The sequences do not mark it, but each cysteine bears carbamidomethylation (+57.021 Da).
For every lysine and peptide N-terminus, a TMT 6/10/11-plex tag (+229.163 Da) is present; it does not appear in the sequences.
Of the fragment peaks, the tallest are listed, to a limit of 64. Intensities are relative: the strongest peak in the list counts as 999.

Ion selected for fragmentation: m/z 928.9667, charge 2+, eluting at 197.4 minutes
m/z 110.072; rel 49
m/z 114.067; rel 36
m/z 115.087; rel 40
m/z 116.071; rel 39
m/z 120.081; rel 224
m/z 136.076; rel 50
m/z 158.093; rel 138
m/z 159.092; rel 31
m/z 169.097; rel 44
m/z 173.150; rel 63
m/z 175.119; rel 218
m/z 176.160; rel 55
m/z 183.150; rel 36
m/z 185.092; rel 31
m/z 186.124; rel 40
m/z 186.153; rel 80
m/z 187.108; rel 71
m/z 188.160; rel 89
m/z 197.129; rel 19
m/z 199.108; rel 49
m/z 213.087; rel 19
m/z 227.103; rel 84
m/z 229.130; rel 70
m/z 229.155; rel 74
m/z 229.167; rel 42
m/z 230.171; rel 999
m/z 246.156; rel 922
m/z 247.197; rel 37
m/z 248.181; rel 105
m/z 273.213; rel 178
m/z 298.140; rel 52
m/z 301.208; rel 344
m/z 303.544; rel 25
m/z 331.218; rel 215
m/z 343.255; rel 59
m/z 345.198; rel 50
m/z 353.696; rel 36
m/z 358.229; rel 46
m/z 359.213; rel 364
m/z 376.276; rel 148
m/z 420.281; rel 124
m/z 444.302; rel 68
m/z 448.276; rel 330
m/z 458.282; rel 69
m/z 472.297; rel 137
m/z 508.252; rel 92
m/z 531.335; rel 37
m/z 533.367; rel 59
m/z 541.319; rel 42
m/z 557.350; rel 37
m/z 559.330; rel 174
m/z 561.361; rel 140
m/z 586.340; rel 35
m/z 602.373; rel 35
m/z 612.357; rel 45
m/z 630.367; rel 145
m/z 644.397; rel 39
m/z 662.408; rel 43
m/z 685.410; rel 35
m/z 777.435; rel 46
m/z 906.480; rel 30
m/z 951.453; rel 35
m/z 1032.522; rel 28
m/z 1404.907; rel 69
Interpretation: ELSAFEGSLADFDAR
How sure: high, 99%
Modified residues: only the fixed ones
Elemental formula: C79[13C]4H126N19[15N]O28
Precursor error: +1.8 ppm
Intensity explained: 57%
Bonds covered: 9 of 14
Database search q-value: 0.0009
Neutral mass: 1855.919 Da
Order not fixed by the main ion series: G7-D11, F12-D13
Annotation: 230.17 -> cleaved tag, 246.16 -> y2, 359.21 -> b1, 120.08 -> imm. F, 175.12 -> y1, 331.22 -> a1, 559.33 -> b3, 630.37 -> b4, 158.09 -> y1-NH3, 472.30 -> b2, 508.25 -> y4, 229.13 -> y2-NH3, 444.30 -> a2, 777.44 -> b5, 612.36 -> b4-H2O, 541.32 -> b3-H2O, 531.34 -> a3, 951.45 -> y9, 602.37 -> a4, 906.48 -> b6, 1032.52 -> b8-H2O

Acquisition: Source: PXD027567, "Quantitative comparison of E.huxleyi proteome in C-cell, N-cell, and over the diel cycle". Organism(s): Emiliania huxleyi. enzyme=trypsin. Instrument = Q Exactive HF; fragmentation = HCD.